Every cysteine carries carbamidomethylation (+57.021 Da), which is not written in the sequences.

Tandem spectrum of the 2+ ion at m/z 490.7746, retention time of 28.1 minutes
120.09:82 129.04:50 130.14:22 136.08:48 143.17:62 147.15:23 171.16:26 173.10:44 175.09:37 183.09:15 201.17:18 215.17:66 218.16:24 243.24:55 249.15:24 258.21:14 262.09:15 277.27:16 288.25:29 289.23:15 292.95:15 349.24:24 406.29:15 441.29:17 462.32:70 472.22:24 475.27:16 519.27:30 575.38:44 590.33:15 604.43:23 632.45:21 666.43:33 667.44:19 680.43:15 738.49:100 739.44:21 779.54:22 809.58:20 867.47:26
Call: LEYILSSR (confidence 60%) or LEYLLSSR (confidence 35%)
Observed mass: 979.535 Da
Ion assignments under the best match:
120.09 82 ?
129.04 50 ?
130.14 22 ?
136.08 48 Y immonium
143.17 62 ?
147.15 23 ?
171.16 26 ?
173.10 44 ?
175.09 37 y(1)
183.09 15 ?
201.17 18 ?
215.17 66 a(2)
218.16 24 ?
243.24 55 b(2)
249.15 24 ?
258.21 14 ?
262.09 15 y(2)
277.27 16 ?
288.25 29 y(5)^2+
289.23 15 ?
292.95 15 ?
349.24 24 y(3)
406.29 15 b(3)
441.29 17 ?
462.32 70 y(4)
472.22 24 ?
475.27 16 ?
519.27 30 b(4)
575.38 44 y(5)
590.33 15 ?
604.43 23 a(5)
632.45 21 b(5)
666.43 33 ?
667.44 19 ?
680.43 15 ?
738.49 100 y(6)
739.44 21 y(6) iso1
779.54 22 ?
809.58 20 ?
867.47 26 y(7)

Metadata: Sample origin: Buchnera aphidicola str. APS (Acyrthosiphon pisum). The sample: strain: APS (symbiont of Acyrthosiphon pisum); material: Buchnera cells isolated from pea aphids; host: Acyrthosiphon pisum line LSR1, 4th instar. The peptides result from digestion with trypsin. Measurements were performed with Orbitrap Fusion as the instrument. MS2 resolution: low (0.5 m/z tolerance).